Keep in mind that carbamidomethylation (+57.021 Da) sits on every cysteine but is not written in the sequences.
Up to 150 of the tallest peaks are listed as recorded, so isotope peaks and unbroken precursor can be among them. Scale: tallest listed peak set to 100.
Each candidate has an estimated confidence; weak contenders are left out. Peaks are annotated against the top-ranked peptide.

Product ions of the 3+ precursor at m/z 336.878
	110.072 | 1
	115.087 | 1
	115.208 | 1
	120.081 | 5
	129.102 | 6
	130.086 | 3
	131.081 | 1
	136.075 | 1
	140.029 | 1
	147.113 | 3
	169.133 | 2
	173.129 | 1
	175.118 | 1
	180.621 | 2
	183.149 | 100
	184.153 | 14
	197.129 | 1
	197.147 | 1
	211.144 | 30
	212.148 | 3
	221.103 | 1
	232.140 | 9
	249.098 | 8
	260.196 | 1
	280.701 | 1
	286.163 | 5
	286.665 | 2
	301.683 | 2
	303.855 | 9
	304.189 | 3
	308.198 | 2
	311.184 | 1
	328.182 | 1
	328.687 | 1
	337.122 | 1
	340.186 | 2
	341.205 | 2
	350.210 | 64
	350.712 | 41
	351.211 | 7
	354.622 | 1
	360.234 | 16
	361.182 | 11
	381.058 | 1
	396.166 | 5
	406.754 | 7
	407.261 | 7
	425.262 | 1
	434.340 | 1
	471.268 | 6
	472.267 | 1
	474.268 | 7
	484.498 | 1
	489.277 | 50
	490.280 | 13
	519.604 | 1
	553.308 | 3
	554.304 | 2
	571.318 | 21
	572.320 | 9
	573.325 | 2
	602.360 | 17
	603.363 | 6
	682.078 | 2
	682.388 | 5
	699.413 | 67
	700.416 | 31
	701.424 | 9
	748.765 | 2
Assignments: y1-18 (129.10); y1-17 (130.09); y1 (147.11); a2 (169.13); y3(2+) (180.62); int(PL-28) (183.15); int(PL-28)+i (184.15); b2 (197.13); int(PL) (211.14); int(PL)+i (212.15); y5(2+) (301.68); y8(3+) (303.86); y8(3+)+i (304.19); int(PLP) (308.20); int(PIE) (340.19); y6-18(2+) (341.21); y6(2+) (350.21); y6(2+)+i (350.71); y6(2+)+2i (351.21); y3 (360.23); y7(2+) (406.75); b4 (407.26); y4-18 (471.27); y4-18+i (472.27); y4 (489.28); y4+i (490.28); int(PIEGR) (553.31); y5 (602.36); y5+i (603.36); y6-17 (682.39); y6 (699.41); y6+i (700.42); y6+2i (701.42)
Putative peptide: VPLPIEGRK
Conf.: 99%
Modified residues: none
Chemical formula: C46H81N13O12
Share of listed intensity explained: 82%
Bond coverage: 7 of 8
Order taken from the database: G7-R8

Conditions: Sample: Homo sapiens. The peptides result from digestion with trypsin. Fragmentation = HCD.